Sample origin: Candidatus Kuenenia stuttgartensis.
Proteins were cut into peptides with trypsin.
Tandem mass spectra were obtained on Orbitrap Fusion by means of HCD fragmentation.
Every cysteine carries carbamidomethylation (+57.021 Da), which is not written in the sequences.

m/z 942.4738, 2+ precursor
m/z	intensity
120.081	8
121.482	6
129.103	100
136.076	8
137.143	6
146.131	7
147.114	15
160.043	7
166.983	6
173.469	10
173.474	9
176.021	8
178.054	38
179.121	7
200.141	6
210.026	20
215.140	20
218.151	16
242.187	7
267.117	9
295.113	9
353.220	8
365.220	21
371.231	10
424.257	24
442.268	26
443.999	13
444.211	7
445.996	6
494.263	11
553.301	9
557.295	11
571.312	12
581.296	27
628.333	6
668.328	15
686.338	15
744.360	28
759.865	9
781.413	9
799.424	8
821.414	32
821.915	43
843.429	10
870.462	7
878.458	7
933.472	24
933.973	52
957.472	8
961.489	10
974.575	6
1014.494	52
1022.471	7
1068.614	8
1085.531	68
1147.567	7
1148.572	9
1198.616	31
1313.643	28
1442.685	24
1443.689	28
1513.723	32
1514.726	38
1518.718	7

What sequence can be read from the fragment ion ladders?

Precursor m/z 942.4738 at 2+ works out to 1882.933 Da neutral mass.

With water plus a proton (19.018) as the starting point, the y ladder from the C-terminus reads:
y1 147.114: +128.096 = K
y2 218.151: +71.037 = A
y3 365.220: +147.069 = F
y4 494.263: +129.043 = E
y5 581.296: +87.033 = S
y6 744.360: +163.064 = Y
y7 843.429: +99.069 = V
y8 957.472: +114.043 = N
y9 1014.494: +57.022 = G
y10 1085.531: +71.037 = A
y11 1198.616: +113.085 = L/I
y12 1313.643: +115.027 = D
y13 1442.685: +129.042 = E
y14 1513.723: +71.038 = A
Final y -> MH+: 370.22 = a gap (residues unknown)

From a start of one proton (1.007), the b ions read from the N-terminal end:
b? 371.231: +370.224 = a gap (residues unknown)
b? 442.268: +71.037 = A
b? 571.312: +129.044 = E
b? 686.338: +115.026 = D
b? 799.424: +113.086 = L/I
b? 870.462: +71.038 = A

Together the steps give <gap 370.224>AEDLAGNVYSEFAK, with each open stretch written as its mass. Read L as L or I.

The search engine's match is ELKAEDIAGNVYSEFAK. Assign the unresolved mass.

Gap 370.224 -> ELK (370.222)
Peptide mass: 1882.931 Da (calculated).

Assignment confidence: high
Assignments:
147.114  y1
218.151  y2
365.220  y3
494.263  y4
581.296  y5
744.360  y6
843.429  y7
957.472  y8
1014.494  y9
1085.531  y10
1198.616  y11
1313.643  y12
1442.685  y13
1513.723  y14
821.414  y15^2
371.231  b3
442.268  b4
571.312  b5
686.338  b6
799.424  b7
870.462  b8
129.103  y1-H2O
200.141  y2-H2O
353.220  b3-H2O
424.257  b4-H2O
553.301  b5-H2O
668.328  b6-H2O
781.413  b7-H2O
215.140  a2
933.472  precursor-H2O^2
242.187  internal-LK
444.211  internal-KAED
120.081  immonium F
136.076  immonium Y
821.915  y15^2 M+1
933.973  precursor-H2O^2 M+1
1443.689  y13 M+1
1514.726  y14 M+1